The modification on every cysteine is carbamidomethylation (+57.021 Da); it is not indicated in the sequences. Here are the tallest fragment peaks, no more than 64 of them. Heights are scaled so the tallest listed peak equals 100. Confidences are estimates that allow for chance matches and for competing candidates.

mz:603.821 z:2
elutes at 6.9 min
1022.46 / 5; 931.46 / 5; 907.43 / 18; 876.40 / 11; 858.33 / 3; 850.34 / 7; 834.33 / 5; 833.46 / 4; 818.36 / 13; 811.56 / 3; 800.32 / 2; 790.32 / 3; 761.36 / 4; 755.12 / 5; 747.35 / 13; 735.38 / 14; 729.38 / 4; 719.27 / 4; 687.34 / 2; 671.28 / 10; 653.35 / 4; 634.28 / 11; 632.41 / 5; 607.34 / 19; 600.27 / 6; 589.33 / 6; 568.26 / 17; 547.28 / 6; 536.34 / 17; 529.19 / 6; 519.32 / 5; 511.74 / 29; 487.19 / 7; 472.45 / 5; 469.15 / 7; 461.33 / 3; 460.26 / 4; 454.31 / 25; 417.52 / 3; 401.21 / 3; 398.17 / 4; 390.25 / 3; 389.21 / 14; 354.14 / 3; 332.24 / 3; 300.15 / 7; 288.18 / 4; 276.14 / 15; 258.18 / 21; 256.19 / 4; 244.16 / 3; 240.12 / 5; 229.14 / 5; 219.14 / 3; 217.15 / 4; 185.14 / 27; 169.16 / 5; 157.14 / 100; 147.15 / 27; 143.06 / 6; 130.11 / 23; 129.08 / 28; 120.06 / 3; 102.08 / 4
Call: ALDGDKAFLEK - 0.99
Modifications: none; Cleavages seen: 9 of 10; Measured neutral mass: 1205.627 Da; Stretches of unproven order: G4-D5
Peak labels: {"120.06": "imm F", "129.08": "y1-H2O", "147.15": "y1", "157.14": "a2", "185.14": "b2", "258.18": "y2-H2O", "276.14": "y2", "300.15": "b3", "389.21": "y3", "390.25": "y3 M+1", "454.31": "y8++ or b5-H2O", "511.74": "y9++", "519.32": "y4-NH3", "536.34": "y4", "568.26": "y10++", "589.33": "y5-H2O", "600.27": "b6", "607.34": "y5", "653.35": "b7-H2O", "671.28": "b7", "735.38": "y6", "800.32": "b8-H2O", "818.36": "b8", "833.46": "y7-NH3", "907.43": "y8", "931.46": "b9", "1022.46": "y9"}

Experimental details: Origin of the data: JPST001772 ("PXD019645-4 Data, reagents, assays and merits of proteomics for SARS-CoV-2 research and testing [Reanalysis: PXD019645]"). The sample was digested using trypsin. Source instrument: Orbitrap Fusion Lumos. The fragment scans are low resolution (about ±0.5 m/z).